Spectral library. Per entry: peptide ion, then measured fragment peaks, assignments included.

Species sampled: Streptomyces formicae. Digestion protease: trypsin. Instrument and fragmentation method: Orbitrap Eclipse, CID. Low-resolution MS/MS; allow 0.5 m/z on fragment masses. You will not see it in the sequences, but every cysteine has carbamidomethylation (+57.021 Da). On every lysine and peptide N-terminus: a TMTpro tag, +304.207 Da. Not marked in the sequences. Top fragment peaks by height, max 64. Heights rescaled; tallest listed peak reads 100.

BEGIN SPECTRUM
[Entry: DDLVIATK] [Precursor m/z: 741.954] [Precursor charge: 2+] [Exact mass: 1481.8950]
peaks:
420.2 (12) "b1", 451.4 (25) "y1", 508.3 (8), 535.3 (41) "b2", 552.4 (35) "y2",
583.4 (6), 584.2 (7), 616.2 (7), 623.4 (55) "y3", 639.8 (6),
640.3 (10), 640.7 (6), 648.4 (33) "b3", 649.4 (5) "b3 M+1", 651.8 (13),
652.3 (8), 686.8 (6), 687.3 (15), 687.9 (6), 689.5 (8),
696.4 (6), 696.9 (10), 697.4 (17), 700.5 (6), 706.9 (100),
709.9 (39), 710.4 (9), 715.7 (23), 718.6 (9) "y4-H2O", 719.4 (14) "y4-NH3 or a4",
721.0 (15), 724.1 (13), 728.0 (5), 729.8 (5), 732.9 (25) "prec-H2O(2+)",
736.4 (10) "y4", 747.5 (22) "b4", 786.5 (7), 796.4 (5), 831.4 (7),
831.9 (6), 835.6 (19) "y5", 842.5 (7) "b5-H2O", 843.0 (11), 843.5 (9),
860.6 (46) "b5", 861.6 (5) "b5 M+1", 867.0 (5), 931.6 (21) "b6", 948.7 (35) "y6",
949.5 (5) "y6 M+1", 974.7 (8), 1032.6 (15) "b7", 1063.7 (23) "y7", 1253.8 (15),
1309.8 (8), 1321.8 (8), 1322.8 (24), 1323.8 (6), 1324.8 (8),
1325.8 (22), 1326.8 (32), 1327.8 (79), 1328.8 (24)
END SPECTRUM
P(correct): 99%